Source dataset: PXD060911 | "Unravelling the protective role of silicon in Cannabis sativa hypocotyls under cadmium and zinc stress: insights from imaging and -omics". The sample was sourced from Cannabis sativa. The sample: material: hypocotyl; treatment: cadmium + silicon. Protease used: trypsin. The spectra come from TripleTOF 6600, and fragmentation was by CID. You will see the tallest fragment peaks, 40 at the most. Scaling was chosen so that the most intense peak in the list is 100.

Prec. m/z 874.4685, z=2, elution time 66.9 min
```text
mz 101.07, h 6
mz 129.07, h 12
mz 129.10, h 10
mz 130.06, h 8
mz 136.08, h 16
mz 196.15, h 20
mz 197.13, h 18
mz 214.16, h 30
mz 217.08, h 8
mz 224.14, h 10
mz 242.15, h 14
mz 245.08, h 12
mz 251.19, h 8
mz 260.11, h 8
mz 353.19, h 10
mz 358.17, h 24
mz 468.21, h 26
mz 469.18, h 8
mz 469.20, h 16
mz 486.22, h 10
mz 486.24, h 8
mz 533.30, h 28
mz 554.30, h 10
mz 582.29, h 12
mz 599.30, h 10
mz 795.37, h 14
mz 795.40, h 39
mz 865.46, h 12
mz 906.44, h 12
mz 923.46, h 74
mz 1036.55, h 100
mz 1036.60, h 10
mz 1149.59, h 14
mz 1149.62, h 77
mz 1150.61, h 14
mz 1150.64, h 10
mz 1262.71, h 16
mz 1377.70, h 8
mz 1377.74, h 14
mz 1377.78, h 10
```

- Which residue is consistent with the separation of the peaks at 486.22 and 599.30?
  The gap equals 113.08 and corresponds to leucine or isoleucine (L/I), which has a residue mass of 113.08.

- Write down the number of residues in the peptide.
  Length: 15 residues.

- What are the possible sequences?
  QIEDILLQFDLASSR
Confidence: 99%

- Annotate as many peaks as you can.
  y5 533.30; y7 795.40; y8 923.46; y9 1036.55; y10 1149.62; y11 1262.71; y12 1377.74; b2 242.15; b4 486.22; b5 599.30; y8-NH3 906.44; b2-H2O 224.14; b4-H2O 468.21; a2 214.16; precursor-H2O++ 865.46; internal ED 245.08